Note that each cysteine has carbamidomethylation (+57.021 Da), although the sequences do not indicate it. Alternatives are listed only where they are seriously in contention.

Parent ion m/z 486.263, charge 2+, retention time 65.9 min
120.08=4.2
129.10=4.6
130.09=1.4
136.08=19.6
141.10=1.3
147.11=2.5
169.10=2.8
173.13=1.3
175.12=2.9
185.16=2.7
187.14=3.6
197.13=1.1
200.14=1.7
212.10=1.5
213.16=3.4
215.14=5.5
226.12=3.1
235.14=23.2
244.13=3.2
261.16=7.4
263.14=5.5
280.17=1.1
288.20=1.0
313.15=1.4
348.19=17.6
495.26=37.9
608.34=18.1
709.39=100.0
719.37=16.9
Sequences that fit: {"VYTLFSNK": "99%"}
Modifications: none; Calculated monoisotopic mass: 970.5124 Da; Cleavages seen: 6 of 7
Peak annotations: y1 = 147.11, y2 = 261.16, y3 = 348.19, y4 = 495.26, y5 = 608.34, y6 = 709.39, b2 = 263.14, y1-H2O = 129.10, y1-NH3 = 130.09, y2-NH3 = 244.13, a2 = 235.14, int TL-CO = 187.14, int TL-H2O = 197.13, int TL = 215.14, imm F = 120.08, imm Y = 136.08

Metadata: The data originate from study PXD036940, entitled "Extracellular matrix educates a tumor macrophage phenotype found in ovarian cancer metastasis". This sample is of Homo sapiens origin. Recorded for this sample: clinical group: ovarian cancer metastasis; extract: ECM enrichment, urea solubilization, trypsin digest. The protein sample was treated with trypsin for digestion. Measurements were performed with Q Exactive as the instrument.